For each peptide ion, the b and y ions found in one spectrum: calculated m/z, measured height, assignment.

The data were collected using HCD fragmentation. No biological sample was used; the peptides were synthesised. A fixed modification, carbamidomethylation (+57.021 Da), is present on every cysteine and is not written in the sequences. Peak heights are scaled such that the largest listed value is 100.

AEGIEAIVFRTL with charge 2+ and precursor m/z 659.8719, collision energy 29
132.102	1	y1
201.087	51	b2
233.150	9	y2
258.108	83	b3
371.193	40	b4
389.251	23	y3
474.779	1	y8 2+
500.235	14	b5
536.319	53	y4
543.801	2	b10 2+
571.272	20	b6
594.325	1	b11 2+
635.388	88	y5
684.356	8	b7
748.472	54	y6
783.425	3	b8
819.509	63	y7
948.551	100	y8
1061.635	5	y9
1086.594	4	b10
1118.657	31	y10

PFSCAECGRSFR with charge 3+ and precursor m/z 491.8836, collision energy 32
175.119	6	y1
245.128	6	b2
332.160	2	b3
391.690	7	y6 2+
409.219	3	y3
456.211	2	y7 2+
491.730	7	y8 2+
563.228	3	b5
571.745	13	y9 2+
615.261	100	y10 2+
688.795	81	y11 2+

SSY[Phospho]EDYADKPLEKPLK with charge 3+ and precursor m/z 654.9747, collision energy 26
147.113	7	y1
175.071	33	b2
260.197	3	y2
357.250	11	y3
412.766	26	y7 2+
418.101	10	b3
476.813	23	y8 2+
485.345	9	y4
534.327	7	y9 2+
547.144	8	b4
569.845	14	y10 2+
614.387	6	y5
651.377	36	y11 2+
662.171	18	b5
708.890	27	y12 2+
727.471	5	y6
773.412	35	y13 2+
803.837	1	b13 2+
824.524	51	y7
825.234	8	b6
894.926	100	y14 2+
896.271	7	b7
908.906	4	b15 2+
938.442	16	y15 2+
952.619	3	y8
1011.298	13	b8
1067.646	2	y9
1478.572	1	b12